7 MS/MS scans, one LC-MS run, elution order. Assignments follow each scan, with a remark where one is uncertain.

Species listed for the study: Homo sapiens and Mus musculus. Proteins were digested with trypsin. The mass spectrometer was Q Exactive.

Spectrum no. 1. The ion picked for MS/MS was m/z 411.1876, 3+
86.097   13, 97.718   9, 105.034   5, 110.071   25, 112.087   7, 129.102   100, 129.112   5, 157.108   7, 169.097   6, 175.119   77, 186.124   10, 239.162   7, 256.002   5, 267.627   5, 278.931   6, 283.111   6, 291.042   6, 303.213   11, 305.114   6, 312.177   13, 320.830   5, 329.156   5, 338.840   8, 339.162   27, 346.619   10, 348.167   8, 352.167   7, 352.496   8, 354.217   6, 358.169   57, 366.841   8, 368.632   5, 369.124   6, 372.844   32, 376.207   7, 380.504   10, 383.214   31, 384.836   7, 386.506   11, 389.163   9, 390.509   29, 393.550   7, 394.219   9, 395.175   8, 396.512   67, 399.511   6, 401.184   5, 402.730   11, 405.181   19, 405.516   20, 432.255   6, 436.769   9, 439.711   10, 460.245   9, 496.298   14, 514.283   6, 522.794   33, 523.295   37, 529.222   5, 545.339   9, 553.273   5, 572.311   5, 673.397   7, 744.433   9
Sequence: DTHKSEIAHR and a calcium ion in place of two protons (+37.947 Da), position not fixed by the fragments
Estimated confidence: fairly confident
Peak annotations: 86.10 = L/I immonium | 110.07 = H immonium | 112.09 = R-17 immonium | 129.11 = R immonium | 157.11 = y1-18 | 175.12 = y1 | 312.18 = y2 | 339.16 = y8^3 | 368.63 = b6^2 | 372.84 = y9^3 | 383.21 = y3 | 405.18 = precursor-18^3 | 405.52 = precursor-17^3 | 439.71 = y7^2 | 496.30 = y4 | 529.22 = b9^2

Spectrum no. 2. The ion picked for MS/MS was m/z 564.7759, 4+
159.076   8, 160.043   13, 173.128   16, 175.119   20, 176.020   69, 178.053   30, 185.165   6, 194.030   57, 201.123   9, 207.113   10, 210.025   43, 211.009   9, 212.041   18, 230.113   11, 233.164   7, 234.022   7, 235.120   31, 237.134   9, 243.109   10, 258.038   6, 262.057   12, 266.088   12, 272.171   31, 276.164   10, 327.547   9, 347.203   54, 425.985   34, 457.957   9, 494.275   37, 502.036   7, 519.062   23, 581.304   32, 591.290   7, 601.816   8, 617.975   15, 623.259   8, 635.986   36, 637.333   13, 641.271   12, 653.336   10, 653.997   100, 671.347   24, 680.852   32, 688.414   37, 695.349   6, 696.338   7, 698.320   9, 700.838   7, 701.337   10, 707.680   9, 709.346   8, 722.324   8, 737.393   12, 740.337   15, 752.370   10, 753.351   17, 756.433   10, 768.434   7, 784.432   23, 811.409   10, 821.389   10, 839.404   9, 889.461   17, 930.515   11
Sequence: HPGSFDVVHVKDANGN(+0.98)SFATR
Estimated confidence: leaning
Close rivals: HPGSFDVVHVKDAN(+0.98)GNSFATR (doubtful)
Localization is not certain.
Peak annotations, assuming the first: 175.12 = y1 | 235.12 = b2 | 243.11 = int. ANG | 276.16 = y2 | 347.20 = y3 | 494.28 = y4 | 581.30 = y5 | 591.29 = y11^2 | 623.26 = b6-18 | 641.27 = b6 | 695.35 = b13^2 | 696.34 = y6 | 700.84 = y13-17^2 | 701.34 = y13-17^2 isotope | 709.35 = y13^2 | 722.32 = b7-18 | 740.34 = b7 | 752.37 = b14^2 | 753.35 = y7 | 811.41 = a8 | 821.39 = b8-18 | 839.40 = b8

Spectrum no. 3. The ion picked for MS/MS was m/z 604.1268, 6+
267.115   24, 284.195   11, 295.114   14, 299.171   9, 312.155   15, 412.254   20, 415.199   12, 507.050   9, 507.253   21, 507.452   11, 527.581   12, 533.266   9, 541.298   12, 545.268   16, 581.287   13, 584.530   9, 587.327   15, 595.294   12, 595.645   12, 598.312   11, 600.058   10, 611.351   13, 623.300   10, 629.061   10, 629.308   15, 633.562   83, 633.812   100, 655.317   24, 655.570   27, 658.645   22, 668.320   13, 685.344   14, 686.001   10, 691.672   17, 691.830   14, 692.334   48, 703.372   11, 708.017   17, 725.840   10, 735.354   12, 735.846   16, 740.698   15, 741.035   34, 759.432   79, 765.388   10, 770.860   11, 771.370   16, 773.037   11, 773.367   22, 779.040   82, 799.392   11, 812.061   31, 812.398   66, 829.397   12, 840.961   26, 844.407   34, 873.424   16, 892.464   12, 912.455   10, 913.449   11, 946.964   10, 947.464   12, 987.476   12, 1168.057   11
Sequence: LGLQEGSNNSSPVDFVNNKRTDLSSEHFSHSSK at M+2
Estimated confidence: fairly confident
Close rivals: LGLQEGSNN(+0.98)SSPVDFVNNKRTDLSSEHFSHSSK at M+1 (doubtful)
Deamidation and a 13C precursor both add about 1 Da.
Peak annotations, assuming the first: 284.20 = b3 | 299.17 = int. GLQ | 312.16 = int. PVD | 412.25 = b4 | 415.20 = y7^2 | 541.30 = b5 | 545.27 = y5 | 581.29 = b6-17 | 598.31 = b6 | 623.30 = y11^2 | 658.65 = y17^3 | 668.32 = b7-17 | 685.34 = b7 | 691.67 = y18^3 | 692.33 = y6 | 740.70 = y19^3 | 741.04 = y19^3 isotope | 779.04 = y20^3 | 799.39 = b8 | 812.06 = y21^3 | 812.40 = y21^3 isotope | 829.40 = y7 | 844.41 = y22^3 | 873.42 = y15^2 | 913.45 = b9 | 987.48 = y17^2 | 1168.06 = y20^2

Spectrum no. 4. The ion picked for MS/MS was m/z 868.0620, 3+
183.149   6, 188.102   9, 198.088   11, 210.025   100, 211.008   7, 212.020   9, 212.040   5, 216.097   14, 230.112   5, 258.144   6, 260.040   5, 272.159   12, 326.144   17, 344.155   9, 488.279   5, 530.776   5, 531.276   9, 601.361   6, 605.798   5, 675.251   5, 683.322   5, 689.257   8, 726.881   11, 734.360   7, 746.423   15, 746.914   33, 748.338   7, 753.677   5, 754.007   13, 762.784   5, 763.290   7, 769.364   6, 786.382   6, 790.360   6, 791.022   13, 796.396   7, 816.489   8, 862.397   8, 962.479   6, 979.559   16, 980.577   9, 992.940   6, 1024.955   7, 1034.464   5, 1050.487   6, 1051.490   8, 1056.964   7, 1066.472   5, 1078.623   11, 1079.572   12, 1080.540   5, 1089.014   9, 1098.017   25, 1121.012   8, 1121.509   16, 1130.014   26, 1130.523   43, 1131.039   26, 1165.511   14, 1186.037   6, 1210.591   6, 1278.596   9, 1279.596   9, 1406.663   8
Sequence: NTQPIM(+15.99)DTDGSYFVYSKLNVQK, carrying a calcium ion in place of two protons (+37.947 Da) at an undetermined site
Estimated confidence: tentative
Peak annotations: 188.10 = a2 | 198.09 = b2-18 | 216.10 = b2 | 258.14 = y2-17 | 326.14 = b3-18 | 344.16 = b3 | 488.28 = y4 | 601.36 = y5 | 683.32 = b6-18 | 753.68 = y19^3 | 754.01 = y19^3 isotope | 816.49 = y7 | 862.40 = precursor-17^3 | 979.56 = y8 | 1024.96 = y17^2 | 1078.62 = y9 | 1098.02 = y19-64^2 | 1121.01 = y19-18^2 | 1121.51 = y19-17^2 | 1130.01 = y19^2 | 1130.52 = y19^2 isotope

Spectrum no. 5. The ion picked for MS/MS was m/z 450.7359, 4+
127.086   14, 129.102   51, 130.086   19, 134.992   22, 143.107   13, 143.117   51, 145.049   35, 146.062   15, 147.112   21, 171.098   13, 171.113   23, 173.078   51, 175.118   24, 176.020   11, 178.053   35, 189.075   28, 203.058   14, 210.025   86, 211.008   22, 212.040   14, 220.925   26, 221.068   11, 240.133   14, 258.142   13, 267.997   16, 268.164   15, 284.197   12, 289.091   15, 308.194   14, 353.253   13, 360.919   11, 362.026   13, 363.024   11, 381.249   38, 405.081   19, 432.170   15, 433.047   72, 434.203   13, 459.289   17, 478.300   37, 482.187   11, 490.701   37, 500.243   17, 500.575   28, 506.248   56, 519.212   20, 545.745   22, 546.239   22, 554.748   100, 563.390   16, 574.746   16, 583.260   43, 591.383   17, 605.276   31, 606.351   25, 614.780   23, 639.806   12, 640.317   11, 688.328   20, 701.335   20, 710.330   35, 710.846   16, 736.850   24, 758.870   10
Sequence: LGLPPLTPEQQEALQK with a calcium ion in place of two protons (+37.947 Da) (unlocalised)
Estimated confidence: fairly confident
Peak annotations: 129.10 = y1-18 | 130.09 = y1-17 | 143.12 = a2 | 147.11 = y1 | 171.11 = b2 | 258.14 = y2-17 | 268.16 = int. GLP | 284.20 = b3 | 308.19 = int. LPP | 353.25 = a4 | 381.25 = b4 | 459.29 = y4 | 478.30 = b5 | 545.75 = y9-18^2 | 546.24 = y9-17^2 | 554.75 = y9^2 | 563.39 = a6 | 591.38 = b6 | 605.28 = y10^2 | 701.34 = y12-18^2 | 710.33 = y12^2 | 758.87 = y13^2

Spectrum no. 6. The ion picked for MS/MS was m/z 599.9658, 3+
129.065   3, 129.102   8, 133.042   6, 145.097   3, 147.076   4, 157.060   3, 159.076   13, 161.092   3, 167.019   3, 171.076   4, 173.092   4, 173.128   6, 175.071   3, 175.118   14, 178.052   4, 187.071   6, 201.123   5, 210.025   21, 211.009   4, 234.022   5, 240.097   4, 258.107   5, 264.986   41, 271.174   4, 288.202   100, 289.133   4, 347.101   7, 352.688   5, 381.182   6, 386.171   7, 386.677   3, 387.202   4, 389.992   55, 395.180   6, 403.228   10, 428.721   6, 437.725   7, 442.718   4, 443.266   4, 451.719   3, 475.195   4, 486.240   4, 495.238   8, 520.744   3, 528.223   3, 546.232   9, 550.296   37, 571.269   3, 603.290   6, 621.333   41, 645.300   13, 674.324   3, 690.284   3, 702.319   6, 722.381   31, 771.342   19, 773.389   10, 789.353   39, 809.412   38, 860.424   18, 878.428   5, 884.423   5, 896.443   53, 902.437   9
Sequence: N(+0.98)AC(+57.02)KAVGSISSTAFDIR
Estimated confidence: confident
Peak annotations: 133.04 = C(cam) immonium | 145.10 = int. TA-28 | 147.08 = int. SS-28 | 157.06 = int. SS-18 | 159.08 = a2 | 173.09 = int. TA | 173.13 = int. SI-28 | 175.07 = int. SS | 175.12 = y1 | 187.07 = b2 | 201.12 = int. SI | 271.17 = y2-17 | 288.20 = y2 | 289.13 = int. C(+57.02)K | 347.10 = b3 | 352.69 = y6-18^2 | 386.17 = b8-18^2 | 395.18 = b8^2 | 403.23 = y3 | 442.72 = b9-18^2 | 451.72 = b9^2 | 475.20 = b4 | 495.24 = b10^2 | 528.22 = b5-18 | 546.23 = b5 | 550.30 = y4 | 621.33 = y5 | 645.30 = b6 | 674.32 = a7 | 702.32 = b7 | 722.38 = y6 | 771.34 = b8-18 | 789.35 = b8 | 809.41 = y7 | 878.43 = y8-18 | 884.42 = b9-18 | 896.44 = y8 | 902.44 = b9

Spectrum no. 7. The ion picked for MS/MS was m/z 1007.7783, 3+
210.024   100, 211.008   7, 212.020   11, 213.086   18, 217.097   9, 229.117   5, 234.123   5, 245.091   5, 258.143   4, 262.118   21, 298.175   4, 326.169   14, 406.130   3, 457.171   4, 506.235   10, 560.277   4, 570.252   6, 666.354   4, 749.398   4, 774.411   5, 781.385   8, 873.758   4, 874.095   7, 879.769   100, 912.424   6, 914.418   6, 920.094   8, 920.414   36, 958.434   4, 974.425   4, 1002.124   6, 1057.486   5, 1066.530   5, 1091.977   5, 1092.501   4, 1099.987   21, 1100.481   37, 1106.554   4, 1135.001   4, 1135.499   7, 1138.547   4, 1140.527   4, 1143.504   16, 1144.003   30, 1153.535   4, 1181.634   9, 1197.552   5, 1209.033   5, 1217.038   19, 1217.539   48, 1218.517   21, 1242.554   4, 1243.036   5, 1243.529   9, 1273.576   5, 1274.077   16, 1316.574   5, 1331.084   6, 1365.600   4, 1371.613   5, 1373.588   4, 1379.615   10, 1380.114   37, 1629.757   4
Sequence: WGQ(+0.98)TIFKSGDSWEELEDYDFGASHSK at M+1
Estimated confidence: doubtful
Peak annotations: 457.17 = b4-17 | 506.24 = y9^2 | 570.25 = b5-17 | 1135.00 = y20-18^2 | 1135.50 = b19-18^2 | 1144.00 = y20^2 | 1209.03 = b20-18^2 | 1217.54 = y21^2 | 1274.08 = y22^2 | 1316.57 = b23-18^2 | 1380.11 = y24-18^2